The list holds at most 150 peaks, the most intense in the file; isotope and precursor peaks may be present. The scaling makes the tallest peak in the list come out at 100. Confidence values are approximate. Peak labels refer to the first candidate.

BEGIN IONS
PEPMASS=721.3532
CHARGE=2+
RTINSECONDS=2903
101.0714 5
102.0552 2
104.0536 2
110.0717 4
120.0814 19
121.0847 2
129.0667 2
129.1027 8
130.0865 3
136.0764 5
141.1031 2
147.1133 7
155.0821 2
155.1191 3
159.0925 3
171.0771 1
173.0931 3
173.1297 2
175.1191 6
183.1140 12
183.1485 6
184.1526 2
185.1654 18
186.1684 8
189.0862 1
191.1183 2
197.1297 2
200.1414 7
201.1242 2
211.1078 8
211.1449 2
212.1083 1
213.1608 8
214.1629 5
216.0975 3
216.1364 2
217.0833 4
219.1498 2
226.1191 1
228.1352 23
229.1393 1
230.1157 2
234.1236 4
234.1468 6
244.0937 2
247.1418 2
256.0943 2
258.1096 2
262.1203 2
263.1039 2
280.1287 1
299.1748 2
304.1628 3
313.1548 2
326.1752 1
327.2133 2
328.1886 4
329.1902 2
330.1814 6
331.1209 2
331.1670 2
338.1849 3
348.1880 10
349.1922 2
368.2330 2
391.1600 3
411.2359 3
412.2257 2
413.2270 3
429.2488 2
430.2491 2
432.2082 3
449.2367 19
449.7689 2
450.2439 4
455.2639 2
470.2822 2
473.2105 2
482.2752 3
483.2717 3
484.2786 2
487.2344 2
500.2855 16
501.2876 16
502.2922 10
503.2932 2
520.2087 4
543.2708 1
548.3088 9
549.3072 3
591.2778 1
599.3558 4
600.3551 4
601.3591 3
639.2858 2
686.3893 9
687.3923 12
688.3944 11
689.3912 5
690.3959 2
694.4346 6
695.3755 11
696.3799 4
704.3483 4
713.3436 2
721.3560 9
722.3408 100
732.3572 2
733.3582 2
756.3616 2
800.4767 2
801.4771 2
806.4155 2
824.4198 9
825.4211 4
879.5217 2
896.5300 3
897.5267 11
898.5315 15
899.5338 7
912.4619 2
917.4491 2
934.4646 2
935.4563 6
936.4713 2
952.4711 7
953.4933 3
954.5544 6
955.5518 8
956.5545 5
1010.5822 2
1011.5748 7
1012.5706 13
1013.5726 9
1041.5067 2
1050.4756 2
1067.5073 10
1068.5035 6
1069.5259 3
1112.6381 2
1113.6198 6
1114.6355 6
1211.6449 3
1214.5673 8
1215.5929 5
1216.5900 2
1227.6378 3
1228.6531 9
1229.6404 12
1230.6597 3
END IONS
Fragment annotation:
- imm Q, 101.07
- imm E, 102.06
- imm F, 120.08
- imm F M+1, 121.08
- y1-H2O+, 129.10
- y1-NH3+, 130.09
- y1+, 147.11
- a2+, 200.14
- b2-NH3+, 211.11
- y2-H2O+, 216.14
- b2+, 228.14
- b2+ M+1, 229.14
- y2+, 234.15
- y3-H2O+, 330.18
- y3-NH3+, 331.17
- y3+, 348.19
- y3+ M+1, 349.19
- internal-FDQ, 391.16
- y4-NH3+, 432.21
- y4+, 449.24
- y4+ M+1, 450.24
- b4-NH3+, 473.21
- internal-FDQE, 520.21
- y5+, 548.31
- y5+ M+1, 549.31
- y6+, 695.38
- y6+ M+1, 696.38
- p++, 721.36
- y7-H2O+, 806.42
- y7+, 824.42
- y7+ M+1, 825.42
- y8-H2O+, 934.46
- y8-NH3+, 935.46
- y8+, 952.47
- y9-NH3+, 1050.48
- y9+, 1067.51
- y9+ M+1, 1068.50
- y10+, 1214.57
Assignment: LNFDQEFVTNSK, confident, 99%
Modifications: none
Elemental formula: C64H96N16O22
Calculated monoisotopic mass: 1440.6885 Da
Protein: Phosphatidylserine decarboxylase proenzyme 1, mitochondrial (PSD1, P39006)
Position in protein: 412-423
Protein's organism: Saccharomyces cerevisiae
Neutral mass: 1440.692 Da
Order taken from the database: L1-N2

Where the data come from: Organism of origin: Saccharomyces cerevisiae. Conditions of this sample: material: mitochondria; genotype: wild type; method: Orbitrap Exploris 480, DDA positive mode. Peptides were generated by digestion with trypsin. The fragmentation method was HCD.